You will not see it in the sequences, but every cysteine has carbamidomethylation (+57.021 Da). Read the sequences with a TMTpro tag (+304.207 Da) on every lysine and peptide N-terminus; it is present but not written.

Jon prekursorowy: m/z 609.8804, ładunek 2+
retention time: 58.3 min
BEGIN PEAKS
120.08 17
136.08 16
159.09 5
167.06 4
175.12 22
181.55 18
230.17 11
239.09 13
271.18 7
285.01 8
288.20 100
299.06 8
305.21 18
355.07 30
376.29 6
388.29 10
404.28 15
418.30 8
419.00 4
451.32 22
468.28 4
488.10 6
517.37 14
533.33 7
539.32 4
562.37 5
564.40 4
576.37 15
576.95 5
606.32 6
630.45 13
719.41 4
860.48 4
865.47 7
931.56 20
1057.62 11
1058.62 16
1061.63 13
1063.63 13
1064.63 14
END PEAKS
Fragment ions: 175.12 [y1], 288.20 [y2], 404.28 [b1], 517.37 [b2], 630.45 [b3], 931.56 [b5], 271.18 [y2-NH3], 376.29 [a1], 159.09 [imm(W)], 305.21 [intact tag]
Best hit: VLIWDIR
Conf.: 99%
Modified residues: only the fixed ones; Theoretical neutral mass: 1217.7457 Da; Precursor mass error: +0.5 ppm; Intensity explained: 42%; Cleavages seen: 5 of 6; Source protein: DDB1- and CUL4-associated factor 5 (Dcaf5, Q80T85); Residues: 167-173; Taxon: Mus musculus; Measured neutral mass: 1217.746 Da

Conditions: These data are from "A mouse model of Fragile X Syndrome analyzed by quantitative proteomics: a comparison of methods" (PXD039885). Organism of origin: Mus musculus. Experimental condition: material: cerebellum; tmt mix: wild type and Fmr1 knockout. Proteins were digested with trypsin. Mass spectrometer: Orbitrap Eclipse. Fragmentation method: HCD.